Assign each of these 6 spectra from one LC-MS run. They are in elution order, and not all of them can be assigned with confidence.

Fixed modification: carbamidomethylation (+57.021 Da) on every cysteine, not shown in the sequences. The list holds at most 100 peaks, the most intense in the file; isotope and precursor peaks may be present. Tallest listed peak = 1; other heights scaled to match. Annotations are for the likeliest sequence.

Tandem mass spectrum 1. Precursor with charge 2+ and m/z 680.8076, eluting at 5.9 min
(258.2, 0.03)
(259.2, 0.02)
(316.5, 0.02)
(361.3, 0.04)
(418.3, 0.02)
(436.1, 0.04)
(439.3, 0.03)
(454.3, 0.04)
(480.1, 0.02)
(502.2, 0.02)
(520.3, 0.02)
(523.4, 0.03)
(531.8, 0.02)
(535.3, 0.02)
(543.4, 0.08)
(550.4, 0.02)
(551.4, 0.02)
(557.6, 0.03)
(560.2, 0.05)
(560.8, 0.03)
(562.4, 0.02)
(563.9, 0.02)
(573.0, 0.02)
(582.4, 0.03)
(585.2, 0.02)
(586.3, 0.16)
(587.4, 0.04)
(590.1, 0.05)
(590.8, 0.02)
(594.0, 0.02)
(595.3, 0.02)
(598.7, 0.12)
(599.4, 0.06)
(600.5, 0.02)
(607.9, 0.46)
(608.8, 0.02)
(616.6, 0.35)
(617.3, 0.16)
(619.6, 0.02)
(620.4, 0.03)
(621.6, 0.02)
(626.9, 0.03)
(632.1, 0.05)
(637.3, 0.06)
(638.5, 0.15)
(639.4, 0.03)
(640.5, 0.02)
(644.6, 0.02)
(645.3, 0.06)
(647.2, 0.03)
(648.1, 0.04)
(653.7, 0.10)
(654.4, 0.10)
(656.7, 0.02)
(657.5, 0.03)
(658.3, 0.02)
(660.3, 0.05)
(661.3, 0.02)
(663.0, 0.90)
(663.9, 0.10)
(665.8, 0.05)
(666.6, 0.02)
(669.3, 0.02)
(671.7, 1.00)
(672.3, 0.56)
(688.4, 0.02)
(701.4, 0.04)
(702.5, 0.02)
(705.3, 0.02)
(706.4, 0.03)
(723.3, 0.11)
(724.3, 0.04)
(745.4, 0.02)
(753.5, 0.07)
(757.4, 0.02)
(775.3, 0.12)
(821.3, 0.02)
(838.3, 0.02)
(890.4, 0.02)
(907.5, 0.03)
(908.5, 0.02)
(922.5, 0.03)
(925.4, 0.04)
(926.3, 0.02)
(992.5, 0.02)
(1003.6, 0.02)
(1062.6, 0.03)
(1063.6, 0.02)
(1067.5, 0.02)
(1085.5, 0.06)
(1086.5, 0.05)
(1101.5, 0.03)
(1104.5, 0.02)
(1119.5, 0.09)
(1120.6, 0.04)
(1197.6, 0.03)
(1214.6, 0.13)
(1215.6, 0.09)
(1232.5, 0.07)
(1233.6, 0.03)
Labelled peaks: y2-18 258.2; y3 439.3; b5 523.4; y9^2+ 560.2; y4 586.3; y4 isotope 587.4; b10^2+ or y10-18^2+ 607.9; y10^2+ 616.6; b6-18 620.4; b6 638.5; b6 isotope 639.4; p-18^2+ 671.7; y5-18 705.3; y5-17 706.4; y5 723.3; y5 isotope 724.3; b7-18 757.4; b7 775.3; b8 922.5; y7 925.4; y7 isotope 926.3; b9-18 1067.5; b9 1085.5; b9 isotope 1086.5; y9-18 1101.5; y9 1119.5; y9 isotope 1120.6; b10-17 1197.6; b10 1214.6; b10 isotope 1215.6; y10 1232.5; y10 isotope 1233.6
Plausible peptides:
* KLGHSDDFYEK plus a sodium ion in place of a proton (+21.982 Da), site not determined (prob. 90%)
Source protein: 60S ribosomal protein-like (Tb07.26A24.780, Q57X71); Organism: Trypanosoma brucei; Observed mass: 1359.601 Da

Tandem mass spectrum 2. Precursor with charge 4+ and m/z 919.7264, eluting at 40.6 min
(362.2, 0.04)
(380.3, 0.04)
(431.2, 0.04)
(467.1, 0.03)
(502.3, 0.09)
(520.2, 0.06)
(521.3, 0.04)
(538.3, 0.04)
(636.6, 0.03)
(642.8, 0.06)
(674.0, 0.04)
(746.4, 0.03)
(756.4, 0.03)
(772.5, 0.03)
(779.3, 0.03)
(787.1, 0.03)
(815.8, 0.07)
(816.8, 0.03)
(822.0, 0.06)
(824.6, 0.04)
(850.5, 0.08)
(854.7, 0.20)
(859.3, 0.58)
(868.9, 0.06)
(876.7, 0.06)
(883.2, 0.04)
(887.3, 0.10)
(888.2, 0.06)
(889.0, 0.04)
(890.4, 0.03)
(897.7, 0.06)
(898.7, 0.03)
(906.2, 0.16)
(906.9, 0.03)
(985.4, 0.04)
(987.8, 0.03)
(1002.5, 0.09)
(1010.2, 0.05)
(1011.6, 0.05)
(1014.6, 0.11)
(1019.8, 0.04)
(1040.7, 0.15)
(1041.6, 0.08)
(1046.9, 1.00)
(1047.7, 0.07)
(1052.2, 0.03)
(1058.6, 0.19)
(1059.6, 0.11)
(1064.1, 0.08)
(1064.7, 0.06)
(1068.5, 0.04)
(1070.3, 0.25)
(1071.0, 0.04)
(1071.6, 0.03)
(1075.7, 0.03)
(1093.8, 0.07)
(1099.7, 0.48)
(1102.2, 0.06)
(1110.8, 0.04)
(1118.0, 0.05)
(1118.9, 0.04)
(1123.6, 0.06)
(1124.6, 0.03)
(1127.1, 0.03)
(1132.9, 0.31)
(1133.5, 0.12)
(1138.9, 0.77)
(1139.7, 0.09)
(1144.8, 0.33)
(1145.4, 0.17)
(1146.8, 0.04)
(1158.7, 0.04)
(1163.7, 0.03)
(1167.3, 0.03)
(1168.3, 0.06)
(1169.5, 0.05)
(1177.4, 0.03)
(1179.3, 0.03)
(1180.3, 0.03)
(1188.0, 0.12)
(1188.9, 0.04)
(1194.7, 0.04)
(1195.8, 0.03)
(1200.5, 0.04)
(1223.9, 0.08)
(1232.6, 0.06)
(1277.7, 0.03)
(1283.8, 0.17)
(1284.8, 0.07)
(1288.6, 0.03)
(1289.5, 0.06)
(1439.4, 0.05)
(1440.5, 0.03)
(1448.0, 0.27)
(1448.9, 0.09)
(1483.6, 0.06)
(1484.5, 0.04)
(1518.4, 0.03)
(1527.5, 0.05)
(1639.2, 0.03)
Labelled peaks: b3 380.3; b4 467.1; b5 538.3; b18-18^2+ 1002.5; y17^2+ 1010.2; b18^2+ 1011.6; y26^3+ 1014.6; y9-18 or y27-18^3+ 1040.7; y27^3+ 1046.9; y9 1058.6; y9 isotope 1059.6; y28^3+ 1070.3; b10 1099.7; b20^2+ 1132.9; b30^3+ 1144.8; y20^2+ 1168.3; b21-18^2+ or b21-17^2+ 1188.0; b11-18 1194.7; b11-18 isotope 1195.8; y11 1283.8; y11 isotope 1284.8
Plausible peptides:
* ELHSAPSTYLIQTSQHEVNQKPQPLVLYNDPK isolated at M+1 (prob. 80%)
Observed mass: 3674.876 Da (M+1 peak)

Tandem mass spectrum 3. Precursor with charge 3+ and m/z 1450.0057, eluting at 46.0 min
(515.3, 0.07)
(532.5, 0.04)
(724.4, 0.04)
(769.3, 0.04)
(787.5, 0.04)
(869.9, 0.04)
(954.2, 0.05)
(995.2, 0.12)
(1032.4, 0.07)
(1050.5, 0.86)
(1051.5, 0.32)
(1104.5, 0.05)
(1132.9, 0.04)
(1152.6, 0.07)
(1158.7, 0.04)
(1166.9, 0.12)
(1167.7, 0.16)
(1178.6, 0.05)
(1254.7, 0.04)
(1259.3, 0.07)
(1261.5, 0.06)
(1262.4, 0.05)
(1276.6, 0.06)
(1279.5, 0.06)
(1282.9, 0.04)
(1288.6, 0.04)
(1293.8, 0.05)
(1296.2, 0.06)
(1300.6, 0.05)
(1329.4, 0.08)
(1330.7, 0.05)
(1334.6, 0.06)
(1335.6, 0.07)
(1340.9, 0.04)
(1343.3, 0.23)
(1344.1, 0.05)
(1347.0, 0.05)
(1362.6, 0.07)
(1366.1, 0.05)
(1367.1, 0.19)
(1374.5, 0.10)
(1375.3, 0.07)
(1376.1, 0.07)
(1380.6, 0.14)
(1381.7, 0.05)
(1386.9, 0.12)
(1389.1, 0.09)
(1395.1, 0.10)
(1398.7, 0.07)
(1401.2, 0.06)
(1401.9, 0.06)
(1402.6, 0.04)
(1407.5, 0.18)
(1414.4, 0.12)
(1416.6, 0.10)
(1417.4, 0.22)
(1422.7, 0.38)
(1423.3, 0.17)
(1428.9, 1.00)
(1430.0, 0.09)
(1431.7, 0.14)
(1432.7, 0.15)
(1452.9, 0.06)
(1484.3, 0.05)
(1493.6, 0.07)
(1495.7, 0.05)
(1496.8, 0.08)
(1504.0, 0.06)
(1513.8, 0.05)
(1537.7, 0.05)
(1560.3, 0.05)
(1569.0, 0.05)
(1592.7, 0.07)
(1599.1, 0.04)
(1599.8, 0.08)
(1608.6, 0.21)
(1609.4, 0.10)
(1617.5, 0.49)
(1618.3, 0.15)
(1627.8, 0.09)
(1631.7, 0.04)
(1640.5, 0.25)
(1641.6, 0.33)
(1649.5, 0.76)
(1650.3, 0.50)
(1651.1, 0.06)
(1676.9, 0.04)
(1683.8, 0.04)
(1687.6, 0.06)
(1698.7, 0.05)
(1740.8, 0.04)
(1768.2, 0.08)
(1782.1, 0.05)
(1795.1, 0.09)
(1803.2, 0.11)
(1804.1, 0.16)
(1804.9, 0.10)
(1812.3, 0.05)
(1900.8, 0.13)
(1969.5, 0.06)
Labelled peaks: b18^2+ 995.2; y10-18 1032.4; y10 1050.5; y10 isotope 1051.5; b21^2+ 1166.9; b11-17 1178.6; b23^2+ 1259.3; y12-18 1261.5; y12-18 isotope 1262.4; y12 1279.5; y13 or b13 1380.6; b30^2+ 1649.5; y33^2+ 1803.2
Plausible peptides:
* M(ox)GTPTHTPNELANRHEGETLEANTMFATNDPSAFVSDTVK isolated at M+1 (prob. 25%)
* M(ox)GTPTHTPNELANRHEGETLEAN(deam)TMFATNDPSAFVSDTVK (prob. 10%)
* M(ox)GTPTHTPNELAN(deam)RHEGETLEANTMFATNDPSAFVSDTVK (prob. 10%)
* M(ox)GTPTHTPN(deam)ELANRHEGETLEANTMFATNDPSAFVSDTVK (prob. 10%)
Observed mass: 4346.995 Da (M+1 peak)

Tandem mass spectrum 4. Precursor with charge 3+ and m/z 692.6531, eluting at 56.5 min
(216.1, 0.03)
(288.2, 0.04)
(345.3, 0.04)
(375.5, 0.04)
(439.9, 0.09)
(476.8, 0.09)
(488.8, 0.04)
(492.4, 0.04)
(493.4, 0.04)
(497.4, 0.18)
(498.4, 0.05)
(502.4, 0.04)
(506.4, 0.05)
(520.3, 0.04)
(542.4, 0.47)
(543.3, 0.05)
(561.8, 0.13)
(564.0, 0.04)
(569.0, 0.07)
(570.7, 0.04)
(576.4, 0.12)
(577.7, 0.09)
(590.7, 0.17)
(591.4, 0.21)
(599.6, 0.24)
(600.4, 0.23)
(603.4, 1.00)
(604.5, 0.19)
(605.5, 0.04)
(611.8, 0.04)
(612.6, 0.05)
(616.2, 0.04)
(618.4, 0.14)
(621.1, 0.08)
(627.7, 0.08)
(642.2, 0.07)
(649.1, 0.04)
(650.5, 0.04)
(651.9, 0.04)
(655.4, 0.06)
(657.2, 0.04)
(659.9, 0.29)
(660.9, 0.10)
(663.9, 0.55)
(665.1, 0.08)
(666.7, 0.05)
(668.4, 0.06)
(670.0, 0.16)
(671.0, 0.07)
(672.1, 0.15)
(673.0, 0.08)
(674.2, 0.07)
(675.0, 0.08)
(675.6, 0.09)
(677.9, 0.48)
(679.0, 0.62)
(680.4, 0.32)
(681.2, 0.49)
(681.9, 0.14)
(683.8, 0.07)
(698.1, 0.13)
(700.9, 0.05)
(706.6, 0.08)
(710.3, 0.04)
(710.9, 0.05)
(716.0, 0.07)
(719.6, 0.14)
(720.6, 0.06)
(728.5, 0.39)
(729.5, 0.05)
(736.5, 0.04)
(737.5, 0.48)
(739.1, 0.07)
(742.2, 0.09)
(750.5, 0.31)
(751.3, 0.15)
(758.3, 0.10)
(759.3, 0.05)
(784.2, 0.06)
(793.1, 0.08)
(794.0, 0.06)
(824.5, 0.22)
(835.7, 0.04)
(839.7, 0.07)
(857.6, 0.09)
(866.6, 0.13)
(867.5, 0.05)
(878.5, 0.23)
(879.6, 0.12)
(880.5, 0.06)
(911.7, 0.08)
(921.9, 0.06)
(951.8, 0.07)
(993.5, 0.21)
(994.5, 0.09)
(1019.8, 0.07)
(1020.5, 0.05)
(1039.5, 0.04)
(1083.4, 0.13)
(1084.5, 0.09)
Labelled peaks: b2 216.1; y2 288.2; b3 345.3; y7^2+ 439.9; y8^2+ 497.4; y4 506.4; b9^2+ 542.4; b10^2+ 599.6; y5 603.4; y5 isotope 604.5; y11^2+ 659.9; b11^2+ 663.9; b12-18^2+ 728.5; y12^2+ 736.5; b12^2+ 737.5; y6 750.5; y6 isotope 751.3; b6 758.3; b6 isotope 759.3; y14-18^2+ 857.6; y14^2+ 866.6; y7 878.5; y7 isotope 879.6; y8 993.5; y8 isotope 994.5; b9 1083.4; b9 isotope 1084.5
Plausible peptides:
* TNEFIDPIDDKFPMSIR + a calcium ion in place of two protons (+37.947 Da) (site open) (prob. 90%)
Source protein: LysM domain-containing protein (Tb05.45E22.300, Q57Z45); Organism: Trypanosoma brucei; Observed mass: 2074.937 Da

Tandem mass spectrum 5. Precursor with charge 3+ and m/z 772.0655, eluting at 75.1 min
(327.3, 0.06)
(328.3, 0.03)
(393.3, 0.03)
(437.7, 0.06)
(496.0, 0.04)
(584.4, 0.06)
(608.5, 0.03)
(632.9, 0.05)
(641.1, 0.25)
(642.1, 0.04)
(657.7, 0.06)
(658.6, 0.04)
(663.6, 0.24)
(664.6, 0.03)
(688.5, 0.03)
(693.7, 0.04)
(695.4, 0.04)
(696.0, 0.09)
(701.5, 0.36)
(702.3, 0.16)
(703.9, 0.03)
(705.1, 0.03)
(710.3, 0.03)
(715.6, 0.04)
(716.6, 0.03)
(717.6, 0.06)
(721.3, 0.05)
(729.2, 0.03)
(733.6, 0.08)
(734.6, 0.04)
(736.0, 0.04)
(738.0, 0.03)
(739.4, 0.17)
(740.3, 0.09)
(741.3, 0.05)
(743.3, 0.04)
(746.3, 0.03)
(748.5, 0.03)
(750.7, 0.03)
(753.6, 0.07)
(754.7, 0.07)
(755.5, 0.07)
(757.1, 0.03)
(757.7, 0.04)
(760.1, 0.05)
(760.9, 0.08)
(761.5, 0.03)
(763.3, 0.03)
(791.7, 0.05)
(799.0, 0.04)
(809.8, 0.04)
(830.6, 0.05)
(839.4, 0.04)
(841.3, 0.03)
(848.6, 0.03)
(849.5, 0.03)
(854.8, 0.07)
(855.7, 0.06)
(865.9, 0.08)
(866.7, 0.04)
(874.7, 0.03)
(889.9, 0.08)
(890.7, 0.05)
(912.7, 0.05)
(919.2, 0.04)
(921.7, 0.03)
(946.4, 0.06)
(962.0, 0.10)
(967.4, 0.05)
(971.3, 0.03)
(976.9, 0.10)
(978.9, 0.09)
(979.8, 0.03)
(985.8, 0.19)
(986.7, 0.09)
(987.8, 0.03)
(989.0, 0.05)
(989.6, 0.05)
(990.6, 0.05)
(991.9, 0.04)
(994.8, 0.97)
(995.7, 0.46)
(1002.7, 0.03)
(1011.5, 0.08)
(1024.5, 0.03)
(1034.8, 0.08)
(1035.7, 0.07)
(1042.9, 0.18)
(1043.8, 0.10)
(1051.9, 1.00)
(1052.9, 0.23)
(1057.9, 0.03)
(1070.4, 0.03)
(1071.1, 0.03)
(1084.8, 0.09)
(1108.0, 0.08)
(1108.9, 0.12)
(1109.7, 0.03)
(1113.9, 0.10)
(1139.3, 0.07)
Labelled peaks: b3 327.3; y3 393.3; b6 608.5; b11^2+ 641.1; y10^2+ or y16^3+ 663.6; y17^3+ 701.5; y18^3+ 739.4; y7 848.6; y14^2+ 889.9; y16^2+ 994.8; b17^2+ 1011.5; y17^2+ 1051.9; b18^2+ 1084.8
Plausible peptides:
* VLNPLAIDDYKWDQLVVFK plus a potassium ion in place of a proton (+37.956 Da), site not determined (prob. 90%)
Source protein: Uncharacterized protein (Tb07.13M20.420, Q57YA9); Organism: Trypanosoma brucei; Observed mass: 2313.175 Da

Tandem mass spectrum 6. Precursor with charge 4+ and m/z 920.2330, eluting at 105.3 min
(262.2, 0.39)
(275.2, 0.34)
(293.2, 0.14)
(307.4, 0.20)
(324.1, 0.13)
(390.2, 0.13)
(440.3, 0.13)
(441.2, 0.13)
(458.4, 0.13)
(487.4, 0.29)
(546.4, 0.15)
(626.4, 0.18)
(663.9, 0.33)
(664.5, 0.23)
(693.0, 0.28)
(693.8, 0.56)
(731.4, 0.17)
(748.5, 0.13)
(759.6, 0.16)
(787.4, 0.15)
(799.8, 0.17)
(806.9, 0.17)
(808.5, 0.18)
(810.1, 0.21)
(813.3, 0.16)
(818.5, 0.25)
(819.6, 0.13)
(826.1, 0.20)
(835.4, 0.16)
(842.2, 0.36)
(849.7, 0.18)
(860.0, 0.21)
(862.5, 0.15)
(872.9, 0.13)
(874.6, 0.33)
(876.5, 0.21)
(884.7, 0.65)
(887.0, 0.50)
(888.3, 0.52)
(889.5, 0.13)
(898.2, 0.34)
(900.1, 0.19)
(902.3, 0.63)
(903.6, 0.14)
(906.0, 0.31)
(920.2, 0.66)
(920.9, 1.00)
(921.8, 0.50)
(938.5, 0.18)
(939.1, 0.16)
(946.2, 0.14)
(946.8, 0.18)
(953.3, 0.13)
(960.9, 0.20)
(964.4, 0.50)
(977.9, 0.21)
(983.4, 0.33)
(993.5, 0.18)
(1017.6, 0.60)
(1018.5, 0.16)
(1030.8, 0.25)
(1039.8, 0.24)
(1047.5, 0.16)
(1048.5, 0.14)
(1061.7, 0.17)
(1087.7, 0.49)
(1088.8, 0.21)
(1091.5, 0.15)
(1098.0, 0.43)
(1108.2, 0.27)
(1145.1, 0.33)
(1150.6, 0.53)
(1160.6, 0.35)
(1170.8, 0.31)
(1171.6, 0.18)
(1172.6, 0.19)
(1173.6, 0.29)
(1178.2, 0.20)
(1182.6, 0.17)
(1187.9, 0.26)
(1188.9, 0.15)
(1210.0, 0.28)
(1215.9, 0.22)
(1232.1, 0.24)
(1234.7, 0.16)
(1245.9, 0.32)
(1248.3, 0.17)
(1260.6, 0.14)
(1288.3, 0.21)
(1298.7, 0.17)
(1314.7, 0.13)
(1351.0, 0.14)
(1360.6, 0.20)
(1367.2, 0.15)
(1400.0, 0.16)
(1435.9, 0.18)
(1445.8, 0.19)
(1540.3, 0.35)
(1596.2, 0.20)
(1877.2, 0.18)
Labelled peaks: y2-18 275.2; y2 293.2; b3 324.1; y3 390.2; y4 487.4; b12^2+ 693.0; y6 787.4; y7 874.6; y23^3+ 903.6; b17-18^2+ 938.5; y25^3+ 960.9; b19^2+ 1039.8; y19^2+ 1098.0; b21^2+ 1160.6; b22^2+ 1210.0; y21^2+ 1215.9; b26^2+ 1445.8; b28^2+ 1596.2
Plausible peptides:
* IPISWLSATYDHVPLVTLALQVAQWSWNPPHH isolated at M+1 (prob. 75%)
* IPISWLSATYDHVPLVTLALQ(deam)VAQWSWNPPHH (prob. 10%)
* IPISWLSATYDHVPLVTLALQVAQWSWN(deam)PPHH (prob. 5%)
* IPISWLSATYDHVPLVTLALQVAQ(deam)WSWNPPHH (prob. 5%)
Deamidation and a 13C precursor both add about 1 Da.
Source protein: ADP-ribosylglycohydrolase (Tb11.01.3710, Q382Z4); Organism: Trypanosoma brucei; Observed mass: 3676.903 Da (M+1 peak)

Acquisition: Origin (species): Trypanosoma brucei brucei TREU927. Proteins were proteolysed with trypsin. Which instrument? LTQ Orbitrap Elite. Fragment tolerance: 0.5 m/z.